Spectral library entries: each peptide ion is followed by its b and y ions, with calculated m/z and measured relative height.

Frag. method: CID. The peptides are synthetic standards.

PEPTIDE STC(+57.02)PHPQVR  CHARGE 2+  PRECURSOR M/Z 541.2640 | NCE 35
175.119 43 y1
250.153 14 y4²⁺
274.187 43 y2
318.682 261 y5²⁺
349.118 43 b3
367.209 116 y6²⁺
446.170 43 b4
447.224 333 y7²⁺
454.208 29 b8²⁺
497.748 159 y8²⁺
499.299 695 y4
583.229 246 b5
636.358 101 y5
680.282 43 b6
733.410 999 y6
808.341 29 b7
893.441 87 y7
907.409 87 b8

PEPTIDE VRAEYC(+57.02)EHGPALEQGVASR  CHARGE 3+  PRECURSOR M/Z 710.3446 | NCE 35
245.143 20 y5²⁺
256.177 30 b2
262.151 30 y2
309.172 20 y6²⁺
310.164 20 b5²⁺
327.214 20 b3
333.188 80 y3
373.693 20 y7²⁺
430.235 10 y8²⁺
432.257 60 y4
454.700 30 b7²⁺
456.257 130 b4
465.754 20 y9²⁺
489.278 280 y5
514.280 270 y10²⁺
523.230 849 b8²⁺
542.791 250 y11²⁺
551.740 999 b9²⁺
600.267 290 b10²⁺
611.320 340 y12²⁺
617.337 470 y6
619.320 140 b5
635.785 490 b11²⁺
675.842 140 y13²⁺
692.327 979 b12²⁺
746.379 649 y7
755.857 80 y14²⁺
756.849 460 b13²⁺
779.350 160 b6
820.878 240 b14²⁺
837.389 270 y15²⁺
849.389 200 b15²⁺
859.463 480 y8
898.923 210 b16²⁺
901.910 50 y16²⁺
908.393 659 b7
930.500 220 y9
934.441 150 b17²⁺
937.429 260 y17²⁺
1027.553 919 y10
1045.452 529 b8
1084.575 909 y11
1102.474 230 b9
1221.633 40 y12

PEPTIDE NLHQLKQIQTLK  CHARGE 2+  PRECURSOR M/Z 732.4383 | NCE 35
260.197 30 y2
361.245 70 y3
365.193 80 b3
431.748 30 b7²⁺
486.316 10 y8²⁺
488.290 20 b8²⁺
489.303 60 y4
493.252 110 b4
550.345 20 y9²⁺
552.320 30 b9²⁺
602.387 160 y5
606.336 180 b5
618.875 999 y10²⁺
659.385 150 b11²⁺
675.417 110 y11²⁺
734.431 10 b6
858.541 200 y7
862.489 40 b7
971.625 220 y8
975.573 110 b8
1099.683 210 y9
1103.632 80 b9
1204.680 50 b10
1236.742 50 y10
1317.764 40 b11

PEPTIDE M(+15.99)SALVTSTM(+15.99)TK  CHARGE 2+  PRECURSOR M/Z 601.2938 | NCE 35
235.075 220 b2
248.160 20 y2
306.112 210 b3
395.196 30 y3
419.196 230 b4
484.260 10 y9²⁺
496.244 90 y4
518.264 260 b5
583.276 280 y5
619.312 50 b6
684.323 999 y6
706.344 20 b7
783.392 759 y7
896.476 470 y8
954.427 20 b9
967.513 140 y9
1054.545 20 y10
1055.475 30 b10

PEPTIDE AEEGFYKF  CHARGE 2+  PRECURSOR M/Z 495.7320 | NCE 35
166.086 569 y1
201.087 529 b2
294.181 320 y2
330.130 240 b3
331.171 70 y5²⁺
387.151 90 b4
395.692 70 y6²⁺
413.193 420 b7²⁺
457.245 290 y3
460.213 310 y7²⁺
534.219 190 b5
604.313 180 y4
661.334 599 y5
697.283 430 b6
790.377 999 y6
825.378 919 b7
919.420 40 y7